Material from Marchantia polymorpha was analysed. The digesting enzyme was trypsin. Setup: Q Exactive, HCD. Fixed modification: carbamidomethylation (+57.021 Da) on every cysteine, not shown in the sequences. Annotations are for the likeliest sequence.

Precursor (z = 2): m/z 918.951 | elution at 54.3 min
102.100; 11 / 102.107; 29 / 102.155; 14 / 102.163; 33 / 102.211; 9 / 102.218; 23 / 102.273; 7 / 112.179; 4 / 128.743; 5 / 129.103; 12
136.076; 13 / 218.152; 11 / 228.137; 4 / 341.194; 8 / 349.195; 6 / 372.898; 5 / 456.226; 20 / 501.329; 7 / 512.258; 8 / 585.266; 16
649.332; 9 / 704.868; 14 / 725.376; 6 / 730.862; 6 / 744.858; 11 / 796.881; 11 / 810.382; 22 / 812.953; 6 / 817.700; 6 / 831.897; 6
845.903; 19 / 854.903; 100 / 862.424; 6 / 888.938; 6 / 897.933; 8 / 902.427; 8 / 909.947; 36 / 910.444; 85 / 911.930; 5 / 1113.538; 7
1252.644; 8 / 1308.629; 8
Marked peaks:
p-17^2 910.444
p-18^2 909.947
b13^2 810.382
b4 456.226
b14^2 845.903
b5 585.266
imm(Y) 136.076
y1-18 129.103
b12^2 744.858
y2 218.152
b3 341.194
y10 1252.644
b11-17 1308.629
y4 512.258
y14^2 862.424
y3 349.195
y6 725.376
ID: [Acetyl]-AARDELREENVYMAK
ID confidence: almost certain
Competing matches: -
PTMs: acetylation on the N-terminus
Molecular formula: C77H125N23O27S
Calculated monoisotopic mass: 1835.8836 Da
Backbone bonds with an ion: 9 of 14
Taxon: Marchantia polymorpha
Order taken from the database: A2-R3, L6-E9, N10-V11